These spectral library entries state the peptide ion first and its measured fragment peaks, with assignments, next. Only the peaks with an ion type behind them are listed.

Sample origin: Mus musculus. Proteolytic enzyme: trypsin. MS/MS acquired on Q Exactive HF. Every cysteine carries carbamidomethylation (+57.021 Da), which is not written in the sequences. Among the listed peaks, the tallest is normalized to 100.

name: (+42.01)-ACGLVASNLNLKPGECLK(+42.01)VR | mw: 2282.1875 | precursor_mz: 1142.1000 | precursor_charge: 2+
274.083 = 6.5 b2
331.107 = 66.5 b3
416.196 = 6.3 a4
444.191 = 64.6 b4
543.258 = 40.1 b5
614.298 = 15.3 b6
717.404 = 10.2 y5
928.448 = 17.3 b9
1000.525 = 100.0 y8
1111.578 = 4.1 y9-17
1128.621 = 19.2 y9
1155.576 = 5.8 b11
1241.717 = 7.9 y10
1355.748 = 10.9 y11
1468.840 = 7.5 y12
1582.868 = 6.8 y13
1669.887 = 12.2 y14
1740.926 = 17.5 y15
1840.026 = 6.8 y16
$$$$
Certainty: confident

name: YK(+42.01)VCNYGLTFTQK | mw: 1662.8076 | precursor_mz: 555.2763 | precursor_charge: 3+
120.081 = 100.0 imm. F
126.092 = 30.8 imm. K(ac)-17
129.102 = 19.3 y1-18
136.076 = 97.2 imm. Y
334.176 = 30.3 b2
376.219 = 23.7 y3
433.245 = 21.2 b3
624.334 = 22.7 y5
$$$$
Certainty: probable